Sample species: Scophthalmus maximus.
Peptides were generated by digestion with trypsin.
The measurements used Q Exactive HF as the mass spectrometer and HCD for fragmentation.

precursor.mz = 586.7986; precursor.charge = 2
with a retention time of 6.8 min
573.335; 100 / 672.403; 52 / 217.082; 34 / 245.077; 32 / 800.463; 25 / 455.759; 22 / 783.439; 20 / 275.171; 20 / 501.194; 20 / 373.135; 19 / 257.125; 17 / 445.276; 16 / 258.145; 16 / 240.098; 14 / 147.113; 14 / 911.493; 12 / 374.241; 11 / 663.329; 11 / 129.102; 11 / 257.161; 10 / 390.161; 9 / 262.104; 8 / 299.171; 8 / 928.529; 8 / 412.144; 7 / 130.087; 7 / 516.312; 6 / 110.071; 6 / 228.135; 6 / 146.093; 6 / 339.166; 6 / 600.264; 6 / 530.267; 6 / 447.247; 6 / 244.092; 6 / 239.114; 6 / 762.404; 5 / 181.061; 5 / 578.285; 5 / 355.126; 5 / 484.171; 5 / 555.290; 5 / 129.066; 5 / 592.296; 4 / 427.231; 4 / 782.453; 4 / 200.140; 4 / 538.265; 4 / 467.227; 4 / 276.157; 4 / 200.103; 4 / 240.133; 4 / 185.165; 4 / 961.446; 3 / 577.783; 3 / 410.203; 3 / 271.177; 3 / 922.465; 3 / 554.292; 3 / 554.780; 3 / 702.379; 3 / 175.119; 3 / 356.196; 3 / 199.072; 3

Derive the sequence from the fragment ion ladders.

The precursor appears at m/z 586.7986 with charge 2+; its neutral mass is 1171.583 Da.

y ions, from the C-terminus, starting at water plus a proton (19.018):
y1 147.113: +128.095 = K
y2 275.171: +128.058 = Q
y3 374.241: +99.070 = V
y4 445.276: +71.035 = A
y5 516.312: +71.036 = A
y6 573.335: +57.023 = G
y7 672.403: +99.068 = V
y8 800.463: +128.060 = Q
y9 928.529: +128.066 = Q
From the last y ion to the intact peptide (MH+): 244.06 = a gap that fits D + E (order open)

We read the b series from the N-terminus, starting from a proton (1.007):
b2 245.077: +244.070 = a gap that fits D + E, or M(+15.99) + P (order open)
b3 373.135: +128.058 = Q
b4 501.194: +128.059 = Q
b5 600.264: +99.070 = V

Together the steps give [244.070 Da]QQVGAAVQK, with each open stretch written as its mass.

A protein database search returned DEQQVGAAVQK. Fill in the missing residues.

244.070: DE, 244.070 by calculation
Peptide mass: 1171.583 Da (calculated).

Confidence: very high, 99%
Peak identities:
y6: 573.335
y7: 672.403
a2: 217.082
b2: 245.077
y8: 800.463
y8-NH3: 783.439
y2: 275.171
b4: 501.194
b3: 373.135
int QQ: 257.125
y4: 445.276
y2-NH3: 258.145
y1: 147.113
y9-NH3: 911.493
y3: 374.241
y1-H2O: 129.102
y2-H2O: 257.161
int AVQ: 299.171
y9: 928.529
y1-NH3: 130.087
y5: 516.312
int QV: 228.135
b5: 600.264
precursor-NH3++: 578.285
b3-H2O: 355.126
b4-NH3: 484.171
int GA: 129.066
int QV-CO: 200.140
int GAA: 200.103
int QQV: 356.196